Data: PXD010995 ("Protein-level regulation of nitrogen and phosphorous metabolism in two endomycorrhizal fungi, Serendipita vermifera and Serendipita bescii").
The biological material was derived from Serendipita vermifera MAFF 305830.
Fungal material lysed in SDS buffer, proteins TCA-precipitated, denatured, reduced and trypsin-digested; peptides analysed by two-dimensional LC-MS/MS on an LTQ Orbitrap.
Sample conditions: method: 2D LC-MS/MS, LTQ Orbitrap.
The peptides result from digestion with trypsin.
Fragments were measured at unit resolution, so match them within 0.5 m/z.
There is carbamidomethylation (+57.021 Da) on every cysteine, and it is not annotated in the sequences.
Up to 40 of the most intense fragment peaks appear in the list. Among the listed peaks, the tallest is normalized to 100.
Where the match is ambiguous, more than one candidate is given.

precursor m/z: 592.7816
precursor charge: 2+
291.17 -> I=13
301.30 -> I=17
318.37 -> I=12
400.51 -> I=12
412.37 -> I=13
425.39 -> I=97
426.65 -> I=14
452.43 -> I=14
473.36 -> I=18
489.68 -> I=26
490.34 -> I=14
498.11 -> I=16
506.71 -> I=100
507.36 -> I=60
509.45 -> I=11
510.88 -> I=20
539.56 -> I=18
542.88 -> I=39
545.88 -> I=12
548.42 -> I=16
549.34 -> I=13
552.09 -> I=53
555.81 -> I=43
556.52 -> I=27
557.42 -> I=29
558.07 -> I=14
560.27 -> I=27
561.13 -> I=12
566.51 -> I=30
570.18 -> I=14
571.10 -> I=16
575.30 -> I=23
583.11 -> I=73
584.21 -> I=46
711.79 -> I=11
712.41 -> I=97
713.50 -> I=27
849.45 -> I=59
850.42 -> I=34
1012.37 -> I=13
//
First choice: TAYHCTYIR
Estimated probability: 0.98
Other candidates: none in contention
Chemical formula: C52H77N15O15S
Intensity explained: 43%
Bonds covered: 4 of 8
Taxon: Serendipita vermifera
Neutral mass: 1183.549 Da
Residues whose order the peaks leave open: T1-A2, T6-R9
Peak identities: 552.09: y4; 712.41: y5; 849.45: y6; 425.39: y6++; 1012.37: y7; 506.71: y7++; 473.36: b4; 318.37: b3-H2O; 713.50: y5 isotope; 850.42: y6 isotope